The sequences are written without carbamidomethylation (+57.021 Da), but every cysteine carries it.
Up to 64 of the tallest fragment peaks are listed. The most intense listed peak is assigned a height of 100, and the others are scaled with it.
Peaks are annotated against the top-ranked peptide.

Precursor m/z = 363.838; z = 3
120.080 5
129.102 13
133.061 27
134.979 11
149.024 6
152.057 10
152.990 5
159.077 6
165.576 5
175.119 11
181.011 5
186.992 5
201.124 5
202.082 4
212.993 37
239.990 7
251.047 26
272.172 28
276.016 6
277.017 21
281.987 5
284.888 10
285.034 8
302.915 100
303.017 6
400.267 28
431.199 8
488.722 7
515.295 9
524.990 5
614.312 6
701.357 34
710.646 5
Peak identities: 175.12 -> y1, 201.12 -> a2, 272.17 -> y2, 400.27 -> y3, 431.20 -> y7^2, 515.30 -> y4, 701.36 -> y6
Best hit: IDCGEDKPR (confidence 0.99)
Monoisotopic mass: 1088.4921 Da; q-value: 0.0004; From protein: Aminoacyl tRNA synthase complex-interacting multifunctional protein 1 (LOC118276250, A0A2H1VUF5); Residues: 162-170; Protein's organism: Spodoptera frugiperda; Residues whose order the peaks leave open: I1-D2, G4-E5

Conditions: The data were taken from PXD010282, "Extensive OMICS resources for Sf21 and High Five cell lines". Species listed for the study: Spodoptera frugiperda and Trichoplusia ni. Sample conditions: strain: Sf21; material: cells; extract: tryptic peptides, high pH reversed-phase prefractionated; method: MaxQuant Andromeda peak list, HCD FTMS. Enzyme used for proteolysis: trypsin. Where isotope peaks gave a fragment's charge, it was converted to its singly charged m/z.